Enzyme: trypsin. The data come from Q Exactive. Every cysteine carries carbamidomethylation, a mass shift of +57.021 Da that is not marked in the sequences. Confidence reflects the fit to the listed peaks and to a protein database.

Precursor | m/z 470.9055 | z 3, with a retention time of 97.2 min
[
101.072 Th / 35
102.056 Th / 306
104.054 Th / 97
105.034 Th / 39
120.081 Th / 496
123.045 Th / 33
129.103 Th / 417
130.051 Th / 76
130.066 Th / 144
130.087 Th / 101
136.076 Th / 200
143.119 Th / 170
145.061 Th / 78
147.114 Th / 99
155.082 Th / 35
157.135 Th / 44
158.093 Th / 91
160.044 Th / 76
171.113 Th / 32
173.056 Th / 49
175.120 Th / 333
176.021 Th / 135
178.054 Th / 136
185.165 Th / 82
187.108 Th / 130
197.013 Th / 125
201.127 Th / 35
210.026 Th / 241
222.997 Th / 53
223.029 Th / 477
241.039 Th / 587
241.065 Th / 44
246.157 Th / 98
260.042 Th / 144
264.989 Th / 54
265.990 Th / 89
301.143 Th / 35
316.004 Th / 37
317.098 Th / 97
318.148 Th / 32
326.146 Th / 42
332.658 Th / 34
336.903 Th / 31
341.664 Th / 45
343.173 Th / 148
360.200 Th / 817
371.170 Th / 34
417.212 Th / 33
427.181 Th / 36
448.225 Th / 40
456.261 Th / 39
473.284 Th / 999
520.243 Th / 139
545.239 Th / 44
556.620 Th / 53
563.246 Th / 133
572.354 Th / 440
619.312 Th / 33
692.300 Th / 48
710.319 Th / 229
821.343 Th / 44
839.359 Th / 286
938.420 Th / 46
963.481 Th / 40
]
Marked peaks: 102.056 (immonium E); 120.081 (immonium F); 145.061 (a2); 158.093 (y1-NH3); 173.056 (b2); 175.120 (y1); 246.157 (y2); 343.173 (y3-NH3); 360.200 (y3); 448.225 (b4); 456.261 (y4-NH3); 473.284 (y4); 520.243 (KDFE internal); 545.239 (b5-H2O); 563.246 (b5); 572.354 (y5); 692.300 (b6-H2O); 710.319 (b6); 821.343 (b7-H2O); 839.359 (b7); 938.420 (b8)
Possible sequences: {"DGFKDFEVLNAR": "99%"}
Monoisotopic mass: 1409.6939 Da
Precursor neutral mass: 1409.695 Da